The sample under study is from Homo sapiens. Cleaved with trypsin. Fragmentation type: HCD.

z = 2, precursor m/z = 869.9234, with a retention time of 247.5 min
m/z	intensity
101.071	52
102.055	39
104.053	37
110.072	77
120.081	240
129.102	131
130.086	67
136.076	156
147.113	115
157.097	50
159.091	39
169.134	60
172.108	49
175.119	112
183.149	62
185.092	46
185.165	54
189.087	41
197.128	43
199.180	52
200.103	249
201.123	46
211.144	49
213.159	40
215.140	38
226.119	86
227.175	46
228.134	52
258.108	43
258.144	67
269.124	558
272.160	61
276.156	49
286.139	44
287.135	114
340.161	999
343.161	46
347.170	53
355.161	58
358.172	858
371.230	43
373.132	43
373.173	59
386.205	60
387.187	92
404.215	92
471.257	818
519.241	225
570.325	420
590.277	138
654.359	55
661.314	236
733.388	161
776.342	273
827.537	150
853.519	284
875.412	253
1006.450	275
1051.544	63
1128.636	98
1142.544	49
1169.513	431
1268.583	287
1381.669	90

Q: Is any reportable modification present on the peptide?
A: Yes. Reportable: carbamylation on the N-terminus.

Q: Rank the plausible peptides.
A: [+43.0058]-GVSAIVYMVDAADQEK
How sure: 0.99

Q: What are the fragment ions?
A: imm(Q) 101.071, imm(E) 102.055, imm(M) 104.053, y1-H2O 129.102, y1-NH3 130.086, imm(Y) 136.076, y1 147.113, a2 172.108, internal IV-CO 185.165, b2 200.103, internal IV 213.159, internal QE 258.108, y2-H2O 258.144, b3-H2O 269.124, internal SAI 272.160, y2 276.156, internal VDA 286.139, b3 287.135, b4-H2O 340.161, b4 358.172, internal VSAI 371.230, y3-H2O 386.205, y3-NH3 387.187, y3 404.215, b5 471.257, y4 519.241, b6 570.325, y5 590.277, y6 661.314, b7 733.388, y7 776.342, y8 875.412, y9 1006.450, y10 1169.513, y11 1268.583, y12 1381.669